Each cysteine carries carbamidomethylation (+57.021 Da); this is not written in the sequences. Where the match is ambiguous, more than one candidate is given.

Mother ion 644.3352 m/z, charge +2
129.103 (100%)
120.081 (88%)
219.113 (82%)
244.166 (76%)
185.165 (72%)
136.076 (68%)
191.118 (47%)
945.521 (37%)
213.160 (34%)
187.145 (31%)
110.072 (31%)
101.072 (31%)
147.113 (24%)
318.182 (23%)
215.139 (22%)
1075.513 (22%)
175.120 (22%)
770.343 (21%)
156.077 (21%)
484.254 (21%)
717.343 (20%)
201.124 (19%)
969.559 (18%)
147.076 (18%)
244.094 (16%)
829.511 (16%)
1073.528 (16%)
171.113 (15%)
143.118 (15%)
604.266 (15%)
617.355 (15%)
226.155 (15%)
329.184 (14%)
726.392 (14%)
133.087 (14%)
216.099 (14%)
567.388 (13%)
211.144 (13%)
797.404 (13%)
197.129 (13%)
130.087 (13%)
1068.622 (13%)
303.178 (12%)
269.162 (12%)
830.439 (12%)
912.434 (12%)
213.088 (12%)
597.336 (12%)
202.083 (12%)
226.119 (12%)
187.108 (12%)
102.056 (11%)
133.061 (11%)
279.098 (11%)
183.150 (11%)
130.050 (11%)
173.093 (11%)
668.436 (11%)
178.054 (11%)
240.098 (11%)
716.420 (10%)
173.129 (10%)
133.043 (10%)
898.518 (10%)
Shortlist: {"TLNELLADDAGR": "good"}
Modified residues: none; Precursor mass error: +7.1 ppm; Cleavages seen: 7 of 11; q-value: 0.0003; Measured neutral mass: 1286.656 Da
Ion assignments: 187.145: a2 | 215.139: b2 | 175.120: y1 | 717.343: y7 | 1073.528: y10 | 604.266: y6 | 329.184: b3 | 197.129: b2-H2O | 303.178: y3 | 830.439: y8 | 102.056: imm E

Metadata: Protein cleavage by trypsin. How were the spectra acquired? On Q Exactive, using HCD.